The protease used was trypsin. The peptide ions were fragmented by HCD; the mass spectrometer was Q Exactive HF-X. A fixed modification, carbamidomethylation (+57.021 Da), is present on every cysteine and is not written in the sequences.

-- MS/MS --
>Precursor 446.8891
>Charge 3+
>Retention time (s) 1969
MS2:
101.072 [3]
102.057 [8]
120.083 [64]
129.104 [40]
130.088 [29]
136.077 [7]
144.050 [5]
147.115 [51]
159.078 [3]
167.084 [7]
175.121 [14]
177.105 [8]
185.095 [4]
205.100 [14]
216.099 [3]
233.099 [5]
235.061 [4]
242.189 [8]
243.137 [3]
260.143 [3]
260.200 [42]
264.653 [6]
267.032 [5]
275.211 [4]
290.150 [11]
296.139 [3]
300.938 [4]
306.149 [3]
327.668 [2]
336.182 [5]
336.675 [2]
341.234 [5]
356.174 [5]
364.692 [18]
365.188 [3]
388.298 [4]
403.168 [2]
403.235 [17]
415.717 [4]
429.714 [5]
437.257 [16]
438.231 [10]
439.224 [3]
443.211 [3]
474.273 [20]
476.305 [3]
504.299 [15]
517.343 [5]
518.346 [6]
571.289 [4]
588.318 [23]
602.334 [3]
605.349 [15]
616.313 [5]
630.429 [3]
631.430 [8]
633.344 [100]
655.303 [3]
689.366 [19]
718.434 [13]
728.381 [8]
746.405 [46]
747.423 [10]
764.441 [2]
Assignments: y(1) at 147.12 | y(3) at 439.22 | y(5) at 655.30 | b(2) at 159.08 | b(3) at 296.14 | b(4) at 443.21 | y(1)-18 at 129.10 | y(1)-17 at 130.09 | immonium Q at 101.07 | immonium E at 102.06 | immonium F at 120.08 | immonium Y at 136.08
Rank 1: TGHFIQDTYEK [very high]
Modified residues: none | Bond coverage: 6 of 10 | Order not fixed by the main ion series: T1-G2, I5-Q6, D7-T8, Y9-E10
Further peaks fit a co-eluting peptide: FGTNAIDR (2+), giving y(1) at 175.12 | b(2) at 205.10 | y(2) at 290.15 | b(3) at 306.15 | y(3) at 403.24 | y(4) at 474.27 | y(5) at 588.32 | y(6) at 689.37